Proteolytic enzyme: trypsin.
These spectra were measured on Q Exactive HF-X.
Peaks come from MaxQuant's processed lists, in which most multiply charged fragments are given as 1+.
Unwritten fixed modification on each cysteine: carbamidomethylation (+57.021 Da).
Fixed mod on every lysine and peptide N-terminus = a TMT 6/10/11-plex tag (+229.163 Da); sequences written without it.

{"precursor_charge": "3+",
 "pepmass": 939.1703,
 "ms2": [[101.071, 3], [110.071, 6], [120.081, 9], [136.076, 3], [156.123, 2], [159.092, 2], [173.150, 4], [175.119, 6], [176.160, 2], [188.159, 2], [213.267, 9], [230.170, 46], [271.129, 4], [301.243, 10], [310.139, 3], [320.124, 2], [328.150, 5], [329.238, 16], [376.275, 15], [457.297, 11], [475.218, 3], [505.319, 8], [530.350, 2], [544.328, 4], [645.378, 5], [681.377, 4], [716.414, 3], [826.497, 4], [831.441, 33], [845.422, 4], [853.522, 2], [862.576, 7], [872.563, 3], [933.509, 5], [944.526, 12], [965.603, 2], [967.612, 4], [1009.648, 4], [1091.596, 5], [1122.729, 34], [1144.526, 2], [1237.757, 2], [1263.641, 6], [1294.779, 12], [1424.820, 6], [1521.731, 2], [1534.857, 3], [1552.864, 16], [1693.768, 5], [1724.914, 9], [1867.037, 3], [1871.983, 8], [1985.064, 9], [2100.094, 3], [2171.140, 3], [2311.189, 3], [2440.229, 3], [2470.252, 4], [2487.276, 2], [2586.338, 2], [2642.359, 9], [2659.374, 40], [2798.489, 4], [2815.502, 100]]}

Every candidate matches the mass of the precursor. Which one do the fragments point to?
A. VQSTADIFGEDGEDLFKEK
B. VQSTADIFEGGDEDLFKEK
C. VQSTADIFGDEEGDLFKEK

Chosen: C (VQSTADIFGDEEGDLFKEK). b and y ions that find a matching peak: 23 for A, 23 for B and 27 for C.

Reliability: 99%
Peak annotations: 101.071 -> immonium Q; 120.081 -> immonium F; 230.170 -> tag ion; 301.243 -> a1; 320.124 -> FGD internal; 329.238 -> b1; 376.275 -> y1; 457.297 -> b2; 505.319 -> y2; 544.328 -> b3; 645.378 -> b4; 716.414 -> b5; 831.441 -> b6; 862.576 -> y3; 944.526 -> b7; 1009.648 -> y4; 1091.596 -> b8; 1122.729 -> y5; 1237.757 -> y6; 1263.641 -> b10; 1294.779 -> y7; 1521.731 -> b12; 1534.857 -> y9-H2O; 1552.864 -> y9; 1693.768 -> b14; 1724.914 -> y11; 1871.983 -> y12; 1985.064 -> y13; 2100.094 -> y14; 2171.140 -> y15; 2311.189 -> b17; 2440.229 -> b18; 2470.252 -> y18-NH3; 2487.276 -> y18; 2815.502 -> parent